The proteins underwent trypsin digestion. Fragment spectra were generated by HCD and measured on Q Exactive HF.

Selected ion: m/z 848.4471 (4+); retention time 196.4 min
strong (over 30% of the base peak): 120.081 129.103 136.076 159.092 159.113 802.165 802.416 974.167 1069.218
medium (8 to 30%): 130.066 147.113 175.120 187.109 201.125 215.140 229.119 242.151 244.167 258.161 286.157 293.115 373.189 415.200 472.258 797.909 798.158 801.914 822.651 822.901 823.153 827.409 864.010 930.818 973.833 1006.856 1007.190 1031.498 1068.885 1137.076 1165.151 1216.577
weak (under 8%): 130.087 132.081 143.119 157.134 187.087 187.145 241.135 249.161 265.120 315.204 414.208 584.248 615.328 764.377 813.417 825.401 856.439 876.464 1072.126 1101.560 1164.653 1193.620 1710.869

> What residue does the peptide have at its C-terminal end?
Lysine (K).

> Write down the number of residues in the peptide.
Peptide length = 30 residues.

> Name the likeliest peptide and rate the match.
1. SVWVEYIQLAAEYKPAVNLGQGFPDYHAPK (very strong)

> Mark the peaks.
120.081 = immonium F | 129.103 = y_1-H2O | 130.087 = y_1-NH3 | 136.076 = immonium Y | 147.113 = y_1 | 159.092 = immonium W | 159.113 = a_2 | 187.109 = b_2 | 201.125 = int VE-CO | 229.119 = int VE | 242.151 = int IQ | 244.167 = y_2 | 258.161 = int VW-CO | 265.120 = int EY-CO | 286.157 = int VW | 293.115 = int EY | 315.204 = y_3 | 373.189 = b_3 | 414.208 = y_7++ | 415.200 = int WVE | 472.258 = b_4 | 584.248 = int PDYHA | 615.328 = y_5 | 801.914 = y_28++++ | 802.165 = y_28++++ 13C | 802.416 = y_28++++ 13C2 | 827.409 = y_7 | 876.464 = y_24+++ | 930.818 = y_25+++ | 973.833 = y_26+++ | 974.167 = y_26+++ 13C | 1006.856 = y_27+++ | 1007.190 = y_27+++ 13C | 1031.498 = y_9 | 1068.885 = y_28+++ | 1069.218 = y_28+++ 13C | 1101.560 = y_20++ | 1137.076 = y_21++ | 1193.620 = y_22++ | 1216.577 = y_11 | 1710.869 = y_16